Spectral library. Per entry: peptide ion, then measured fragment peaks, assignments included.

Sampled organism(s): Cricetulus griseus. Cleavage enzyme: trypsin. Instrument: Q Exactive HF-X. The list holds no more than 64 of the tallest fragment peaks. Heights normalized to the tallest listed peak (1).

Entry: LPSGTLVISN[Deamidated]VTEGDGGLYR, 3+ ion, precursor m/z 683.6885
159.092/0.04;
175.119/0.11 (y1);
183.113/0.06 (int IS-H2O);
185.092/0.04 (int PS);
187.108/0.05;
187.144/0.16 (int TL-CO);
201.124/0.05 (int IS);
203.067/0.05 (int SN[Deamidated]);
203.102/0.11 (int TE-CO);
211.144/0.05 (b2);
215.139/0.06 (int TL);
228.135/0.04 (int GGL);
231.100/0.11 (int TE);
280.191/0.10;
298.140/0.09 (int ISN[Deamidated]-H2O);
316.150/0.05 (int ISN[Deamidated]);
321.156/0.05 (y2-NH3);
325.150/0.04;
330.167/0.06 (int VTE);
338.182/0.12 (y2);
355.069/0.05;
359.029/0.06;
385.173/0.07;
391.242/0.05;
405.204/0.07;
429.090/0.07;
438.236/0.05 (b5-H2O);
451.269/0.04 (y3);
456.246/0.11 (b5);
508.287/0.12 (y4);
535.794/0.05;
537.300/0.04;
555.314/0.18 (int PSGTLV);
565.310/0.54 (y5);
569.330/0.14 (b6);
580.286/0.09;
592.334/0.05;
598.299/0.05;
640.406/0.09 (a7);
650.388/0.15 (b7-H2O);
656.361/0.17;
668.398/0.54 (b7);
680.335/0.21 (y6);
719.347/0.04 (y7-H2O);
737.357/1.00 (y7);
763.471/0.04 (b8-H2O);
781.482/0.20 (b8);
803.434/0.04;
848.388/0.08 (y8-H2O);
866.400/0.49 (y8);
870.456/0.05;
890.463/0.08;
949.441/0.04 (y9-H2O);
965.534/0.09 (b10-H2O);
967.448/0.62 (y9);
969.477/0.07;
983.541/0.49 (b10);
1037.526/0.05;
1066.514/0.04 (y10);
1082.610/0.06 (b11);
1152.556/0.09;
1165.644/0.09 (b12-H2O);
1181.535/0.05 (y11);
1268.579/0.05 (y12)
Chance of being right: 98%

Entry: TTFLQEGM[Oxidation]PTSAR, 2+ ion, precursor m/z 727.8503
101.071/0.21 (Q immonium);
110.072/0.28;
116.071/0.08;
120.081/1.00 (F immonium);
127.086/0.08;
129.102/0.39;
130.086/0.19;
131.118/0.28;
136.076/0.29;
138.055/0.12;
147.065/0.08;
147.113/0.17;
152.057/0.08;
157.097/0.10;
158.092/0.08 (y1-NH3);
169.097/0.08;
171.113/0.08;
175.121/0.36 (y1);
185.093/0.35 (b2-H2O);
185.165/0.08;
201.123/0.14;
203.103/0.30 (b2);
215.138/0.10;
225.123/0.11;
229.119/0.10;
230.113/0.12;
233.165/0.20 (int FL-CO);
239.114/0.11;
242.150/0.45 (int LQ);
246.155/0.10 (y2);
249.122/0.10 (int TF);
261.158/0.18 (int FL);
263.139/0.41;
287.138/0.10;
332.161/1.00 (b3-H2O);
333.157/0.08;
350.170/0.42 (b3);
361.197/0.29;
463.255/0.10 (b4);
487.722/0.11 (y9-H2O++);
496.723/0.09 (y9++);
531.289/0.89 (y5);
553.271/0.09 (y10++);
612.279/0.18;
671.345/0.45 (y7-CH4SO);
678.326/0.09 (y6);
710.380/0.21;
718.860/0.08;
719.838/0.08;
735.345/0.65 (y7);
800.393/0.53 (y8-CH4SO);
805.355/0.09;
864.387/0.70 (y8);
911.422/0.12;
928.449/0.54 (y9-CH4SO);
954.449/0.08;
975.422/0.18 (y9-NH3);
992.447/0.68 (y9);
1041.532/0.31 (y10-CH4SO);
1099.491/0.09;
1105.530/0.26 (y10);
1133.458/0.09;
1188.599/0.14 (y11-CH4SO);
1252.603/0.10 (y11)
Chance of being right: 99%

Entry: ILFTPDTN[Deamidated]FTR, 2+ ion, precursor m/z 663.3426
102.068/0.05;
103.039/0.49;
110.072/0.07;
117.058/0.08;
117.091/0.05;
120.081/0.33 (F immonium);
129.102/0.07;
130.065/0.16;
131.070/0.11;
133.086/0.61;
136.076/0.13;
147.065/0.07;
155.099/0.04;
159.091/0.05;
175.119/0.10 (y1);
176.107/0.06;
177.112/0.23;
183.041/0.05;
194.081/0.14;
199.181/0.65 (a2);
221.127/0.13 (int FT-CO);
227.175/0.57 (b2);
233.165/0.04 (int LF-CO);
249.123/0.16 (int FT);
249.160/0.04;
261.159/0.06 (int LF);
331.132/0.05;
362.206/0.05 (int LFT);
374.246/0.08 (b3);
405.202/0.06;
417.192/0.04 (y7-H2O++);
423.235/0.16 (y3);
426.198/0.30 (y7++);
428.207/0.42;
429.211/0.72;
446.217/0.10;
447.221/0.17;
456.202/0.08;
457.205/0.18;
469.174/0.05;
474.211/0.10;
475.217/0.23;
476.721/0.06 (y8++);
493.228/0.07;
504.280/0.07;
513.265/0.05;
514.265/0.16;
531.272/0.07;
532.275/0.24;
538.261/0.05 (y4);
541.250/0.08 (y9-H2O++);
550.285/0.14;
559.268/0.05;
560.271/0.21;
577.277/0.09;
578.280/0.39;
639.309/0.32 (y5);
754.336/0.12 (y6);
851.389/1.00 (y7);
908.418/0.06;
952.436/0.27 (y8);
1081.495/0.06 (y9-H2O);
1099.505/0.57 (y9);
1212.584/0.05 (y10)
Chance of being right: 99%

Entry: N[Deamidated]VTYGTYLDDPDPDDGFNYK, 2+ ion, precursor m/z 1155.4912
173.128/0.04;
175.119/0.12;
187.108/0.12 (a2);
215.103/0.11 (b2);
237.123/0.11 (int TY-CO);
265.119/0.09 (int TY);
298.140/0.22 (b3-H2O);
304.130/0.09 (int TYG-H2O);
310.175/0.08 (y2);
316.151/0.18 (b3);
322.140/0.09 (int TYG);
405.178/0.07;
424.220/0.10 (y3);
437.167/0.05;
438.271/0.09;
461.203/0.09 (b4-H2O);
531.291/0.08;
536.236/0.04 (b5);
540.194/0.04 (int PDPDD);
550.242/0.04;
555.260/0.04;
571.285/0.05 (y4);
595.369/0.23;
601.268/0.06;
619.271/0.15 (b6-H2O);
628.310/0.30 (y5);
629.322/0.07;
637.285/0.05 (b6);
640.301/0.04;
646.247/0.04 (int PDDGFN);
647.243/0.05;
665.261/0.05;
743.337/0.19 (y6);
744.323/0.05;
754.343/0.05;
764.325/0.06;
782.334/0.11 (b7-H2O);
784.282/0.08;
800.354/0.04 (b7);
809.308/0.04;
858.332/0.06;
859.325/0.04;
895.425/0.05 (b8-H2O);
937.404/0.06 (y8-H2O);
938.393/0.09 (y8-NH3);
955.416/1.00 (y8);
984.487/0.10;
992.435/0.04;
1040.554/0.34;
1070.444/0.05 (y9);
1137.571/0.11;
1138.547/0.16;
1149.491/0.06 (y10-H2O);
1150.454/0.05;
1167.496/0.77 (y10);
1265.493/0.05 (y11-NH3);
1282.525/0.17 (y11);
1397.549/0.22 (y12);
1510.634/0.22 (y13);
1641.649/0.08;
1642.681/0.05;
1673.704/0.10 (y14);
1674.681/0.07;
1831.760/0.09 (y16)
Chance of being right: 99%